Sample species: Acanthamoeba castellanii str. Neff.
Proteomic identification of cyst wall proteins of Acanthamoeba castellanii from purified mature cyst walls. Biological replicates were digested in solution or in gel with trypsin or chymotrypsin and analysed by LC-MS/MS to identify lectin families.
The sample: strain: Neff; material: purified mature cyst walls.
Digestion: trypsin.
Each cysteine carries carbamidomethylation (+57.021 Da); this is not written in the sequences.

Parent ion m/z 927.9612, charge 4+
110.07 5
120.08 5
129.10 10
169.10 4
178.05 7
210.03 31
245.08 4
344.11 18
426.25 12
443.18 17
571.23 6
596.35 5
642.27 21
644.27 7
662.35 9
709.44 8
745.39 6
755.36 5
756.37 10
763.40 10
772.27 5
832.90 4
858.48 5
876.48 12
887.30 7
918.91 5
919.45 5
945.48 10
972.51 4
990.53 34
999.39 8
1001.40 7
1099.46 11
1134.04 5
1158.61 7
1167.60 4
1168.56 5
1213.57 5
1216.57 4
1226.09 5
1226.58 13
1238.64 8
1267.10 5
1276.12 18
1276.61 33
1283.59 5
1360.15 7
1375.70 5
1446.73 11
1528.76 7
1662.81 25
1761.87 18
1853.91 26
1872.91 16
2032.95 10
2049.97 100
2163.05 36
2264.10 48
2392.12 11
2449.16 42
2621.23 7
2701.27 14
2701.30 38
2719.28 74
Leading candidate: VDKTFATINPATGETICQVSEAHAEDVDLAVHAAK
Probability correct: 99%
Calculated mass: 3707.8101 Da
Error: +1.5 ppm
Backbone bonds with an ion: 18 of 34
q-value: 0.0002
From protein: aldehyde dehydrogenase (NAD(+)) (ACA1_315640, L8H0Y9)
Location: 51-85
Precursor neutral mass: 3707.816 Da
Labelled peaks: Imm-H = 110.07, Imm-F = 120.08, y1-H2O = 129.10, int. PA = 169.10, int. ED = 245.08, y4 = 426.25, y6 = 596.35, b6 = 662.35, y7 = 709.44, b7-H2O = 745.39, b7 = 763.40, b8-H2O = 858.48, b8 = 876.48, y18++ = 945.48, b9-H2O = 972.51, b9 = 990.53, b11 = 1158.61, y11 = 1167.60, y23-H2O++ = 1216.57, y12 = 1238.64, y24-H2O++ = 1267.10, y24++ = 1276.12, y26++ = 1360.15, y13 = 1375.70, y14 = 1446.73, b15-H2O = 1528.76, y16 = 1662.81, y17 = 1761.87, y18-NH3 = 1872.91, y19-NH3 = 2032.95, y19 = 2049.97, y20 = 2163.05, y21 = 2264.10, y26-H2O = 2701.30, y26 = 2719.28